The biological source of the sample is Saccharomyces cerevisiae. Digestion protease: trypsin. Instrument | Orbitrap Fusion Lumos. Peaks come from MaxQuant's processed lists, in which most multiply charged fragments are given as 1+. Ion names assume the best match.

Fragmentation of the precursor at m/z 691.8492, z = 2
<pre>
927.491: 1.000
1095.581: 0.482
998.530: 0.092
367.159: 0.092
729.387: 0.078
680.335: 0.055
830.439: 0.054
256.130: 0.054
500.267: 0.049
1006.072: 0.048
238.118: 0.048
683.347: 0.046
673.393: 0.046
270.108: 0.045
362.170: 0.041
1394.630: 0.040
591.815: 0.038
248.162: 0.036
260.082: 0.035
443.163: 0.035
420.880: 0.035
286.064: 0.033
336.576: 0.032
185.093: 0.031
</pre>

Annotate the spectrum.
| m/z | ion |
|---|---|
| 927.491 | y9+ |
| 1095.581 | y11+ |
| 998.530 | y10+ |
| 367.159 | b4-H2O+ |
| 729.387 | y7+ |
| 830.439 | y8+ |
| 256.130 | int. ASP |
| 238.118 | int. ASP-H2O |
| 270.108 | b3-H2O+ |
| 591.815 | y12++ |
| 248.162 | y2+ |
| 185.093 | int. SP |

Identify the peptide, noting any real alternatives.
EASPAPTGSHSLTK
Est. probability: 99%